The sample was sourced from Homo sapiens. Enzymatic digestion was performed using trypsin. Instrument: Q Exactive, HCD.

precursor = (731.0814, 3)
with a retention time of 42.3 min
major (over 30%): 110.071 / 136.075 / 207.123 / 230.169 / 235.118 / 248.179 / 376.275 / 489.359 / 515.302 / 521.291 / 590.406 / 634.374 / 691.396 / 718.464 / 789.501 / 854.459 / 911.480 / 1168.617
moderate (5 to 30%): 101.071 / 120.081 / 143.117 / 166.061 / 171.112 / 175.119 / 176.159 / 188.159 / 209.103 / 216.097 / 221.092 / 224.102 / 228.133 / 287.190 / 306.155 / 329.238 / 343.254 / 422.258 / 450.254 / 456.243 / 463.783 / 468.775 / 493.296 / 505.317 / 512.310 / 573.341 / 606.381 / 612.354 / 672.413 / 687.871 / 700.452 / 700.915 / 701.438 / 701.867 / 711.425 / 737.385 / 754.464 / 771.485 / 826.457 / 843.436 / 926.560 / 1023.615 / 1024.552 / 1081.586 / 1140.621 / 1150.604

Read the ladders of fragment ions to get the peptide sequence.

For precursor m/z 731.0814 and charge 3+: neutral mass 2190.222 Da.

y ions read from the C-terminal end; the starting point is water plus a proton (19.018):
y1 376.275: +357.257 = K(+229.16)
y2 489.359: +113.084 = L/I
y3 590.406: +101.047 = T
y4 718.464: +128.058 = Q
y5 789.501: +71.037 = A
y6 926.560: +137.059 = H
y7 1023.615: +97.055 = P
Spacing between the final y ion and MH+: 1167.61 = a gap, not read here

Here is the b series, read from the N-terminus and starting from a proton (1.007):
b1 287.190: +286.183 = G with the terminal +229.16
b2 450.254: +163.064 = Y
b3 521.291: +71.037 = A
b4 634.374: +113.083 = L/I
b5 691.396: +57.022 = G
b6 854.459: +163.063 = Y
b7 911.480: +57.021 = G
b9 1081.586: +170.106 = maybe A + V, or G + L/I; order not shown
b10 1168.617: +87.031 = S

Result: [TMT6plex]-GYALGYG(170.106 Da)SPHAQTLK[TMT6plex], incomplete where a mass is shown. I and L are not distinguished.

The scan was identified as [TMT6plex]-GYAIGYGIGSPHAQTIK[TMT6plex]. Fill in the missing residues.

The gap of 170.106 is IG, calculated 170.106.
Its calculated mass is 2190.220 Da, and the precursor gives 2190.222.

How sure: high
Marked peaks: {"y1": 376.275, "y2": 489.359, "y3": 590.406, "y4": 718.464, "y5": 789.501, "y6": 926.560, "y6^2": 463.783, "y7": 1023.615, "y7^2": 512.310, "b1": 287.190, "b2": 450.254, "b3": 521.291, "b4": 634.374, "b5": 691.396, "b6": 854.459, "b7": 911.480, "b9": 1081.586, "b10": 1168.617, "b12^2": 701.867, "b13^2": 737.385, "y4-H2O": 700.452, "y4-NH3": 701.438, "y5-H2O": 771.485, "b10-H2O": 1150.604, "a2": 422.258, "a3": 493.296, "a4": 606.381, "a10": 1140.621, "internal IG-CO": 143.117, "internal IG": 171.112, "internal PH-CO": 207.123, "internal HA": 209.103, "internal GY": 221.092, "internal GIG": 228.133, "internal PH": 235.118, "internal PHA": 306.155, "Imm-Q": 101.071, "Imm-H": 110.071, "Imm-Y": 136.075, "tag ion": 230.169}